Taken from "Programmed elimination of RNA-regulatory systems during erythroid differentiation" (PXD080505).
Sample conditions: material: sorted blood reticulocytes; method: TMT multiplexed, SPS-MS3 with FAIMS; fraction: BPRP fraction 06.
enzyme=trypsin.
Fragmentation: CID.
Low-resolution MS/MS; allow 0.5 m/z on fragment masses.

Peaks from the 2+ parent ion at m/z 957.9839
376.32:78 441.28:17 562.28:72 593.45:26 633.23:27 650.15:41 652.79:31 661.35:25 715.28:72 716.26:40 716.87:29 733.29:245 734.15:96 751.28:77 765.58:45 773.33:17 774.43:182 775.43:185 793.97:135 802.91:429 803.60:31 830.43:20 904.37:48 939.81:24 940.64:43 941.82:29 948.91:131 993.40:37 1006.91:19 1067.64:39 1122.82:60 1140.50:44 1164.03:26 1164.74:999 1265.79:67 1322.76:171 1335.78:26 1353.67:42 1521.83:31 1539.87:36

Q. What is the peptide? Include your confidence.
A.
1) FYGPQGTPYEGGVWK[TMT6plex] (confidence 0.99)

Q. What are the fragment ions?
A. 1164.74 -> y8, 802.91 -> y13^2+, 733.29 -> b7-H2O, 775.43 -> y5, 774.43 -> y12^2+, 1322.76 -> y10, 793.97 -> y13-H2O^2+, 948.91 -> precursor-H2O^2+, 734.15 -> b7-H2O M+1, 376.32 -> y1, 751.28 -> b7, 562.28 -> y2, 1265.79 -> y9, 904.37 -> y6, 765.58 -> y12-H2O^2+, 1140.50 -> b10, 1353.67 -> b13, 650.15 -> b6, 1067.64 -> y7, 993.40 -> b9-H2O, 1539.87 -> b14, 1521.83 -> b14-H2O, 716.87 -> y11-H2O^2+, 633.23 -> b6-NH3, 1335.78 -> b13-H2O, 593.45 -> b5, 661.35 -> y3, 830.43 -> b8-H2O

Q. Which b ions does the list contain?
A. b5, b6, b7, b10, b13 and b14.

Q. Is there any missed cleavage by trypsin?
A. None were missed.

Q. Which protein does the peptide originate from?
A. Ubiquitin-conjugating enzyme E2 H (UBE2H, P62256, Homo sapiens), residues 38 to 52; the same sequence is also encoded elsewhere (other genes: 1).

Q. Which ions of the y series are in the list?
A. y1, y2, y3, y5, y6, y7, y8, y9, y10, y12 and y13.